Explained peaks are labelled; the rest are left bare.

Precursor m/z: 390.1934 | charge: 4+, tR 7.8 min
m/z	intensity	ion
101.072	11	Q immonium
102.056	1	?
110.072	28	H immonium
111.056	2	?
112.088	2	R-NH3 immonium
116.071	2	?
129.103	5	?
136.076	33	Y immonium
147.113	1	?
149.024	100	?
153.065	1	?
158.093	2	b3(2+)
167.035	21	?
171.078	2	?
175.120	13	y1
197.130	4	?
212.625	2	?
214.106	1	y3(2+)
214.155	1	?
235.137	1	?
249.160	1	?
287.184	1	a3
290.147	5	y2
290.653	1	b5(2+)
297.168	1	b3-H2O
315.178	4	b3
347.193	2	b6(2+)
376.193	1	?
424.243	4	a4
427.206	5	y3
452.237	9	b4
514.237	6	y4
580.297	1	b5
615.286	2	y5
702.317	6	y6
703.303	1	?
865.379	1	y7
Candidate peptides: {"RGTHQLYSTSHDR": "very high"}
Mods: none
Molecular formula: C64H100N24O22
Precursor error: +0.1 ppm
Backbone bonds with an ion: 10 of 12
Protein match: U3 small nucleolar RNA-interacting protein 2 (RRP9, O43818)
Observed mass: 1556.744 Da

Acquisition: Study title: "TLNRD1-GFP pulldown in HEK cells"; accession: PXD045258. The sample derives from Homo sapiens. Sample conditions: strain: HEK293T; material: cell lysate; genotype: transient expression of GFP; treatment: GFP bait (control); medium: DMEM with 10% fetal bovine serum; extract: GFP-Trap pulldown. The enzyme used for digestion was trypsin. Fragmentation by HCD; spectra measured on Orbitrap Fusion Lumos.